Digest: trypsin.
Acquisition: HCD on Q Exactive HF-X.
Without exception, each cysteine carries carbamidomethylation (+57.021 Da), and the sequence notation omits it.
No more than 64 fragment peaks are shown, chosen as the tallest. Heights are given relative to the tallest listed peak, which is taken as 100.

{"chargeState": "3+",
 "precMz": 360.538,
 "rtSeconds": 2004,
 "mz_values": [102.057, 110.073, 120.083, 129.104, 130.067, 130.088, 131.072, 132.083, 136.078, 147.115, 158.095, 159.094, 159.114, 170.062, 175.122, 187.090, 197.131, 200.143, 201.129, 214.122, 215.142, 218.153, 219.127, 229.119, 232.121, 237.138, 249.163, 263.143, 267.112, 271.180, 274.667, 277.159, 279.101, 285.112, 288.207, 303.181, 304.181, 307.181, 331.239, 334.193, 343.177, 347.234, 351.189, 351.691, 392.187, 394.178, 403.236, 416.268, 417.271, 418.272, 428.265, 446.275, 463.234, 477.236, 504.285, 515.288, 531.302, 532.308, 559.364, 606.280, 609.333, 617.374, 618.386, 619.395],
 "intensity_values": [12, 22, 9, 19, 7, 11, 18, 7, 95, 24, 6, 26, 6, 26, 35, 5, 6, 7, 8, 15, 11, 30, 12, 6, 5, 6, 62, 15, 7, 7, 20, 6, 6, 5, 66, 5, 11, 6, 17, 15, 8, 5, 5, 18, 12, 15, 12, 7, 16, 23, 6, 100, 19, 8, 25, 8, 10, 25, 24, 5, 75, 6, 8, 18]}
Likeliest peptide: PVHEITDLR
Confidence: 80%
Other possibilities: PVHELTDIR, probability 20%
These differ only by I and L, which have the same mass.
Observed mass: 1078.592 Da
Assignments for the first candidate:
- 102.057: imm(E)
- 110.073: imm(H)
- 158.095: y(1)-NH3
- 175.122: y(1)
- 197.131: b(2)
- 232.121: b(4) 2+
- 271.180: y(2)-NH3
- 288.207: y(2)
- 334.193: b(3)
- 403.236: y(3)
- 463.234: b(4)
- 504.285: y(4)
- 617.374: y(5)